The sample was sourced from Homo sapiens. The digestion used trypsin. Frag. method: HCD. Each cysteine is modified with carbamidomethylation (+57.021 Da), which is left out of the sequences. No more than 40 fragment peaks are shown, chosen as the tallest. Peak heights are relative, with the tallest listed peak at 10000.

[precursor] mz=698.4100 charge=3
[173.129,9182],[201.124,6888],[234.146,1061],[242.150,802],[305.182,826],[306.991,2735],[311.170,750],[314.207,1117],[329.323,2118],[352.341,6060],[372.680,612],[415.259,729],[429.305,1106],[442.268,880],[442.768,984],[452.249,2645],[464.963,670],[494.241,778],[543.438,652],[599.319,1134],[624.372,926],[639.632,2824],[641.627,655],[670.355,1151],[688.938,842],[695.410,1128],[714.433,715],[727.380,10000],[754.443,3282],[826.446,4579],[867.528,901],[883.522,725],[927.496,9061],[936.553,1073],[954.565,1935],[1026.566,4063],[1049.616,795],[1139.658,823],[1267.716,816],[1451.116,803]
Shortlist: {"TVLTGAVALGALVTVGAFFASK": "99%"}
Molecular formula: C98H161N23O27 | Error: +7.1 ppm | Explained intensity: 68% | Protein match: Bcl-2-like protein 2 (BCL2L2, Q92843) | Taxon: Homo sapiens | Residues the ladder does not order: T1-V2, G5-L9, S21-K22
Labelled peaks: y2 = 234.146, y3 = 305.182, y4 = 452.249, y5 = 599.319, y6 = 670.355, y7 = 727.380, y8 = 826.446, y9 = 927.496, y10 = 1026.566, y11 = 1139.658, y13 = 1267.716, b2 = 201.124, b3 = 314.207, b4 = 415.259, b10 = 883.522, b11 = 954.565, b7-H2O = 624.372, b8-H2O = 695.410, b11-H2O = 936.553, a2 = 173.129, int AVA = 242.150